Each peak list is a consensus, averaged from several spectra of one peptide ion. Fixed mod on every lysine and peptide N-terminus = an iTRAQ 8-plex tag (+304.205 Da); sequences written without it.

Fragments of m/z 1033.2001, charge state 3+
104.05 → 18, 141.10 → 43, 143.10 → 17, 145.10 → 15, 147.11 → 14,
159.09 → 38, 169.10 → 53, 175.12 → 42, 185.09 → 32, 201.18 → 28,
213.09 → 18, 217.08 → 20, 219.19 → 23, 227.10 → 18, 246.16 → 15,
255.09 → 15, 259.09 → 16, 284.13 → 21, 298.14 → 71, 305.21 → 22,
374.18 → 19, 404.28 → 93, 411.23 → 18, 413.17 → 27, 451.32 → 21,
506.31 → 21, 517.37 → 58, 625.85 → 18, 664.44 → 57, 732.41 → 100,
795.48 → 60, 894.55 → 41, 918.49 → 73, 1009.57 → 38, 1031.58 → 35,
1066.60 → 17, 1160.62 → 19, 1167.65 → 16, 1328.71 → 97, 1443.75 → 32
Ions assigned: y1 +R = 175.12 | y2 +A = 246.16 | y4 +FI = 506.31 | y6 +PE = 732.41 | y7 +W = 918.49 | y8 +I = 1031.58 | y9 +E = 1160.62 | y11 +PA = 1328.71 | y12 +D = 1443.75 | b1 +V = 404.28 | b2 +L = 517.37 | b3 +F = 664.44 | b4 +M = 795.48 | b5 +V = 894.55 | b6 +D = 1009.57 | b7 +G = 1066.60 | b8 +T = 1167.65 | PA-CO internal = 141.10 | PA internal = 169.10 | DP-CO internal = 185.09 | DP internal = 213.09 | TD internal = 217.08 | PE internal = 227.10 | DPA internal = 284.13 | PAE internal = 298.14 | PEF internal = 374.18 | PAEI internal = 411.23 | DPAE internal = 413.17 | Imm-M = 104.05 | Imm-W = 159.09 | tag ion = 305.21
Assignment: VLFMVDGTTTDAVDPAEIWPEFIAR
Confidence: 99%
Mods: only the fixed ones | Elemental formula: C135[13C]7H217N32[15N]O42S | Calculated mass: 3096.5785 Da | Share of listed intensity explained: 88% | Protein: tRNA modification GTPase MnmE (mnmE, P25522) | Protein positions: 299-323 | Order not fixed by the main ion series: T9-V13, P15-A16, P20-E21, F22-I23

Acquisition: Sample: Escherichia coli. Fragmentation | HCD.